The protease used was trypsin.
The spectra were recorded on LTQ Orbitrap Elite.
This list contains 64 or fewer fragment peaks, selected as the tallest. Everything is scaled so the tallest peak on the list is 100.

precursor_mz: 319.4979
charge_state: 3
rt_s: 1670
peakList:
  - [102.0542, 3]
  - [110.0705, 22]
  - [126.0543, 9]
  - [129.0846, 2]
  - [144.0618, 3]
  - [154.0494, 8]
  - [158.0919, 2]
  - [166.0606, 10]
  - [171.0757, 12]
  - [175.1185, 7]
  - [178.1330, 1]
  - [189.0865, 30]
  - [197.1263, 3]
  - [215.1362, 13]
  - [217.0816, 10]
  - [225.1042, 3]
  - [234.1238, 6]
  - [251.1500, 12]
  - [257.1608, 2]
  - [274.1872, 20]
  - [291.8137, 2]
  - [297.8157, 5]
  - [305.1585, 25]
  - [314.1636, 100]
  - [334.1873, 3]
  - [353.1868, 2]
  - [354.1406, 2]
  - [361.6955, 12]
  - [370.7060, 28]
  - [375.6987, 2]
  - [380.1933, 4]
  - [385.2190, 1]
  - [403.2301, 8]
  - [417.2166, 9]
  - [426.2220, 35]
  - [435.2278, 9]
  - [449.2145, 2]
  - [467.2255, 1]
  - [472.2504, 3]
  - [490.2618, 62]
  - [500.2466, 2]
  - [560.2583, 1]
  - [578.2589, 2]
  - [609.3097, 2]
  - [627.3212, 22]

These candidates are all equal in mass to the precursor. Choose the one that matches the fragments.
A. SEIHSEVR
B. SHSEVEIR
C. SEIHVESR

The answer is SEIHSEVR, option A.

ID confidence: 0.99
Annotation:
- 102.0542: imm. E
- 110.0705: imm. H
- 129.0846: y2-NH3^2
- 158.0919: y1-NH3
- 175.1185: y1
- 189.0865: a2
- 217.0816: b2
- 251.1500: int. IH
- 257.1608: y2-NH3
- 274.1872: y2
- 305.1585: y5-H2O^2
- 314.1636: y5^2
- 354.1406: int. HSE
- 370.7060: y6^2
- 380.1933: int. EIH
- 385.2190: y3-H2O
- 403.2301: y3
- 426.2220: y7-H2O^2
- 435.2278: y7^2
- 449.2145: b4-H2O
- 467.2255: b4
- 472.2504: y4-H2O
- 490.2618: y4
- 609.3097: y5-H2O
- 627.3212: y5